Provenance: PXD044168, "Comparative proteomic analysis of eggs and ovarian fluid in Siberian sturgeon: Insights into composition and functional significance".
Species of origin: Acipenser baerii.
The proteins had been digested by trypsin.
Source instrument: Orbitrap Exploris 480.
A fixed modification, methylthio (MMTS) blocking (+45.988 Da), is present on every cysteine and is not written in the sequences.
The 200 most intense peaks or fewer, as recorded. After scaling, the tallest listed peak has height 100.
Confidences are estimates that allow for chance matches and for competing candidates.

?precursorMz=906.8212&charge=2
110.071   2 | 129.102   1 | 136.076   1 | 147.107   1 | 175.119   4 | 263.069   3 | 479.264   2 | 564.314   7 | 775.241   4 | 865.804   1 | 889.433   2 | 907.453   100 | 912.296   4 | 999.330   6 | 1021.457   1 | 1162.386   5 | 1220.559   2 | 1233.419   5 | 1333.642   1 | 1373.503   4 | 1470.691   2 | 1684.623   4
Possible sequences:
1. M(+15.99)DIGM(+15.99)AYSHTCSNCR (0.99)
Molecular formula: C68H109N21O25S6; Error: +2.8 ppm; Precursor neutral mass: 1811.628 Da; Order not shown by the fragments: M1-D2, I3-M5, T10-C14
Annotated peaks:
175.119  y1+
775.241  y6+
912.296  y7+
999.330  y8+
1162.386  y9+
1233.419  y10+
263.069  b2+
110.071  Imm-H
136.076  Imm-Y
Looks chimeric with: EIVHLQAGQCGNQIGAK/2 at m/z 906.45, with b4+ 479.264, y10+ 1021.457, y12+ 1220.559, y13+ 1333.642, y14+ 1470.691